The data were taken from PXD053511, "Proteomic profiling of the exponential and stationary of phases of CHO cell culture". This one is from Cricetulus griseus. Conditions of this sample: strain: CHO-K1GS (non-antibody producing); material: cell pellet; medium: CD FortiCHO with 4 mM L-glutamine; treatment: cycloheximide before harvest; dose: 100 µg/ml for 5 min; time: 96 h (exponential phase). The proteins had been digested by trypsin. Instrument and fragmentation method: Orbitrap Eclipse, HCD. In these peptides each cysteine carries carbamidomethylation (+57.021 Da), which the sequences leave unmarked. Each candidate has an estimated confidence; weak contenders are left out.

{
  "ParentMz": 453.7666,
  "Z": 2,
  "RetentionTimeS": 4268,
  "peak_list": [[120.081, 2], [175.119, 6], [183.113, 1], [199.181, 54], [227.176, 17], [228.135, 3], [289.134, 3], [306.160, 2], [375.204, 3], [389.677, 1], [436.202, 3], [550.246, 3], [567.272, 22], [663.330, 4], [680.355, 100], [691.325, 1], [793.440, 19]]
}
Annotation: 680.355 y5; 199.181 a2; 567.272 y4; 793.440 y6; 227.176 b2; 175.119 y1; 663.330 y5-NH3; 228.135 internal LN; 550.246 y4-NH3; 375.204 internal LNF; 436.202 y3-NH3; 289.134 y2-NH3; 306.160 y2; 120.081 immonium F
Rank 1: IILNFMR
Certainty: 99%
Elemental formula: C42H71N11O9S
Theoretical neutral mass: 905.5157 Da
Intensity explained: 99%
Bonds covered: 5 of 6
Observed mass: 905.519 Da